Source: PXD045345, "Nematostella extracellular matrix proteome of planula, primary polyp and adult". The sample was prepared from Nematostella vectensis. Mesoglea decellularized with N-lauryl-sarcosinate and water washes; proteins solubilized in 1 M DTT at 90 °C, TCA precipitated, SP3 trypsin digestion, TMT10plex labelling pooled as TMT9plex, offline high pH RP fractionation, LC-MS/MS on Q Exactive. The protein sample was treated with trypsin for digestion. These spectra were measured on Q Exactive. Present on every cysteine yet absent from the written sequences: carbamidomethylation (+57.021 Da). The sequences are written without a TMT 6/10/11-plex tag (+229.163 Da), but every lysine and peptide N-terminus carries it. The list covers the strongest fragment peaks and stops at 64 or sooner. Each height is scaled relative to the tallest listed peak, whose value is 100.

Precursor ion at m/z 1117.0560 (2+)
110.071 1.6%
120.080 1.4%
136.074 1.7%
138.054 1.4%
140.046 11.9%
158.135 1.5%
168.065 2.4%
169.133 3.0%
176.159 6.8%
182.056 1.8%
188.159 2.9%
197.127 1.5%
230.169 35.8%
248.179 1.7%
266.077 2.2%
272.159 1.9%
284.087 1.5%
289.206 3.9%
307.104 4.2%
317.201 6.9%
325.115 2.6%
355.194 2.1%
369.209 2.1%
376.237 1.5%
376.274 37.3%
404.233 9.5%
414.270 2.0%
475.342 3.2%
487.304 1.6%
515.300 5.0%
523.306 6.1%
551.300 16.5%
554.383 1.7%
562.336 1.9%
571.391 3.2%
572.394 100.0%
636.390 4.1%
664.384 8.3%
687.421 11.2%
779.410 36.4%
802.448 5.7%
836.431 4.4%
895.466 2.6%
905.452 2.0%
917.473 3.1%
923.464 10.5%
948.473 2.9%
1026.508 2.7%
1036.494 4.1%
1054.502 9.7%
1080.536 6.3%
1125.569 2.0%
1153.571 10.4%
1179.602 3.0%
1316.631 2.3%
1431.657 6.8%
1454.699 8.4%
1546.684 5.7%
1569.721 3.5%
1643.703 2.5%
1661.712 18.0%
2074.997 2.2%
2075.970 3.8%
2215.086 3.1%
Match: SSFIDGSMVYDDDPVK
Assignment confidence: confident, 99%
PTMs: only the fixed ones
Bond coverage: 15 of 15
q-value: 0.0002
Protein: Uncharacterized protein (NEMVEDRAFT_v1g142064, A7T1P5)
Position in protein: 151-166
Organism: Nematostella vectensis
Precursor neutral mass: 2232.097 Da
Marked peaks: 120.08 immonium F; 136.07 immonium Y; 169.13 int PV-28; 197.13 int PV; 230.17 tag ion; 289.21 a(1); 317.20 b(1); 376.24 a(2); 376.27 y(1); 404.23 b(2); 475.34 y(2); 523.31 a(3); 551.30 b(3); 554.38 y(3)-18; 572.39 y(3); 636.39 a(4); 664.38 b(4); 687.42 y(4); 779.41 b(5); 802.45 y(5); 836.43 b(6); 895.47 a(7); 905.45 b(7)-18; 917.47 y(6); 923.46 b(7); 1026.51 a(8); 1036.49 b(8)-18; 1054.50 b(8); 1080.54 y(7); 1125.57 a(9); 1153.57 b(9); 1179.60 y(8); 1316.63 b(10); 1431.66 b(11); 1454.70 y(11); 1546.68 b(12); 1569.72 y(12); 1643.70 b(13)-18; 1661.71 b(13)